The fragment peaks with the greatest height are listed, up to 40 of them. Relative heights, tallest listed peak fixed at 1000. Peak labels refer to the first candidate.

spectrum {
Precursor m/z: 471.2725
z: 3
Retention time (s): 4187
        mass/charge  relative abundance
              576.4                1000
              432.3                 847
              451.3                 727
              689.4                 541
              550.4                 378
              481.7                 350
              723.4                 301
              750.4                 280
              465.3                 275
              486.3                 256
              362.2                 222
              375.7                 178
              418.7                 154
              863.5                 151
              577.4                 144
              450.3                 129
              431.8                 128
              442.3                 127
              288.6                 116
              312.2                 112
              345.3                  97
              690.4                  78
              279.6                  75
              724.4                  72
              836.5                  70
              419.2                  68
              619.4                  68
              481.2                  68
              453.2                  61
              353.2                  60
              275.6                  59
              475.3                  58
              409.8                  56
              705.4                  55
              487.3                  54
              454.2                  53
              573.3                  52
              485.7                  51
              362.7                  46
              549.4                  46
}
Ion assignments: y2 (312.2) | y3 (475.3) | y4++ (288.6) | y5 (723.4) | y5++ (362.2) | b4 (689.4) | b4++ (345.3) | b8++ (619.4) | y5-H2O (705.4) | y5-H2O++ (353.2) | y6++ or b5++ (418.7) | b3 or y4 (576.4) | prec-H2O+++ (465.3) | b4 isotope (690.4) | y5 isotope (724.4)
Suggested sequence: (tmtpro)-VTALFTYHR [confident]
Modifications: a TMTpro tag on the N-terminus; Formula: C60[13C]7H103N15[15N]2O16; Monoisotopic mass: 1410.7944 Da; Error: +0.9 ppm; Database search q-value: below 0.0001; Species: Streptomyces formicae; Order taken from the database: V1-L4

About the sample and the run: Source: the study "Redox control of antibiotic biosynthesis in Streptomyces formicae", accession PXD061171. The material is from Streptomyces formicae. Sample conditions: material: whole-cell biomass; medium: SFM agar; time: 5 days growth. Digestion protease: trypsin. The peptide ions were fragmented by CID; the mass spectrometer was Orbitrap Eclipse. Fragments were measured at unit resolution, so match them within 0.5 m/z.